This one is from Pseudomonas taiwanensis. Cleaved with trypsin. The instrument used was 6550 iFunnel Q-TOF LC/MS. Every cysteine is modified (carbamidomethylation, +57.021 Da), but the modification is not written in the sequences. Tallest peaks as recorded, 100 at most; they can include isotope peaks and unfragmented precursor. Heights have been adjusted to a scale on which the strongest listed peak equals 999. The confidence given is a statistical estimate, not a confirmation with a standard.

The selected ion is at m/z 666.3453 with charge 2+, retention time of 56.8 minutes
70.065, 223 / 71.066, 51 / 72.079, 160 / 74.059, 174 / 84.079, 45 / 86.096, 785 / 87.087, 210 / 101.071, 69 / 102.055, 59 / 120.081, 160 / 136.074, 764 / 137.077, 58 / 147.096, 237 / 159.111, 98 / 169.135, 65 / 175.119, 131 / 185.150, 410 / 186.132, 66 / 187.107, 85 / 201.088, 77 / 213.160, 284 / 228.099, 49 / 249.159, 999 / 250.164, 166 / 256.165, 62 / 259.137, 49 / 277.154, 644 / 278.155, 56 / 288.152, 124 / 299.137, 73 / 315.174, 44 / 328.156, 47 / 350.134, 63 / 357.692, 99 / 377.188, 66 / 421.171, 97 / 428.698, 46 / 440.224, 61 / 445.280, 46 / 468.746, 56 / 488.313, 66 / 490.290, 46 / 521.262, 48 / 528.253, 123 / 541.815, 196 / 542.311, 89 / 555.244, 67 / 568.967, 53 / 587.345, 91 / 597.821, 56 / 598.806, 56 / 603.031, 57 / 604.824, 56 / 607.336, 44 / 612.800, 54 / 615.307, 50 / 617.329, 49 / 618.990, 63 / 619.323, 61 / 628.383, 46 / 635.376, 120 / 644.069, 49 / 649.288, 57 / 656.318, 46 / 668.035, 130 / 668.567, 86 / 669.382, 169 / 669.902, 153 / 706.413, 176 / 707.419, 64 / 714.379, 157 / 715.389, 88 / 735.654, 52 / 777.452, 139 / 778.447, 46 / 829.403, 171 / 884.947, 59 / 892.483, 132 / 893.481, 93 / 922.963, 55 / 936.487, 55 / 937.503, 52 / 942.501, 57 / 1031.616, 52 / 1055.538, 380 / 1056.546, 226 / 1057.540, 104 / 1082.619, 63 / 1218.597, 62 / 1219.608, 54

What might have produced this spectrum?
* LYYDAAFDLIK	0.99

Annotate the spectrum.
immonium L/I 86.096
immonium F 120.081
immonium Y 136.074
immonium Y isotope 137.077
a2 249.159
a2 isotope 250.164
b2 277.154
b2 isotope 278.155
int. YDA 350.134
int. YDAA 421.171
b3 440.224
y4 488.313
b4 555.244
y5 635.376
y6 706.413
y6 isotope 707.419
y7 777.452
y8 892.483
y8 isotope 893.481
y9 1055.538
y9 isotope 1056.546
y9 2nd isotope 1057.540
y10 1218.597
y10 isotope 1219.608

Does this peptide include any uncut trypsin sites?
No missed sites.

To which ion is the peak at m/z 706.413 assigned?
m/z 706.413 corresponds to y6, i.e. the last 6 residues (AFDLIK), charge 1+.

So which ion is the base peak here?
The signal at m/z 249.159 corresponds to a2, namely the first 2 residues (LY), charge 1+, minus CO.

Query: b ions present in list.
b2, b3 and b4.